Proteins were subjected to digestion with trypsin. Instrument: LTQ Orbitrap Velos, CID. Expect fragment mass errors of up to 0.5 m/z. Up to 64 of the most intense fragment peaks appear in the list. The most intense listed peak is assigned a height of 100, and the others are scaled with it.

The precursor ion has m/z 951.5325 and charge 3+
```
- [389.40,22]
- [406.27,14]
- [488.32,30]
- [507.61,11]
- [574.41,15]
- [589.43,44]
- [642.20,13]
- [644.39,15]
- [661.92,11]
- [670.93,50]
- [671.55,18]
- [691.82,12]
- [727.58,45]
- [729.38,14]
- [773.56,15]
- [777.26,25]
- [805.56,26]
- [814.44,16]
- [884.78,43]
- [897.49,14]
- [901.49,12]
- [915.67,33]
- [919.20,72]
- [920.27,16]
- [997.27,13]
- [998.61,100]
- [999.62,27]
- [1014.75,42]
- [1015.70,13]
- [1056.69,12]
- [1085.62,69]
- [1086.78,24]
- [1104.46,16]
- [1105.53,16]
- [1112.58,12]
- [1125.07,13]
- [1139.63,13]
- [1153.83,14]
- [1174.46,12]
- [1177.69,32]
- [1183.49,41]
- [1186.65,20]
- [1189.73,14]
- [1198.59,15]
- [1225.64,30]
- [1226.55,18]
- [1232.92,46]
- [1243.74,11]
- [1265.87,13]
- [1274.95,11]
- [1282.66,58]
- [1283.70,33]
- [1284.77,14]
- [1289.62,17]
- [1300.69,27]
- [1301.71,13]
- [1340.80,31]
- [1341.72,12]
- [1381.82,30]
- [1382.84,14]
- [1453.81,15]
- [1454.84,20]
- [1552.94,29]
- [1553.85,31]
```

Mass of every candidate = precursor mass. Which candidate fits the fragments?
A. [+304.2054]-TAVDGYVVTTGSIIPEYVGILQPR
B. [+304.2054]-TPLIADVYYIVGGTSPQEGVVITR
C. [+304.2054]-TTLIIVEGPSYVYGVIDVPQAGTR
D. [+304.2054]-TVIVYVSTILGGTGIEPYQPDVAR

Candidate B, [+304.2054]-TPLIADVYYIVGGTSPQEGVVITR.

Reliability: 0.90
Fragment ions:
389.40 → y3
406.27 → b1
488.32 → y4
589.43 → b8(2+)
644.39 → y6
670.93 → b9(2+)
727.58 → b10(2+)
729.38 → b4
773.56 → y7
805.56 → b12(2+)
884.78 → b14(2+)
897.49 → b6-18
901.49 → y8
915.67 → b6
919.20 → b15-18(2+)
998.61 → y9
999.62 → y9 isotope
1014.75 → b7
1015.70 → b7 isotope
1085.62 → y10
1086.78 → y10 isotope
1177.69 → b8
1183.49 → b20(2+)
1186.65 → y11
1232.92 → b21(2+)
1243.74 → y12
1300.69 → y13
1301.71 → y13 isotope
1340.80 → b9
1341.72 → b9 isotope
1381.82 → y14-18
1382.84 → y14-18 isotope
1453.81 → b10
1552.94 → b11
1553.85 → b11 isotope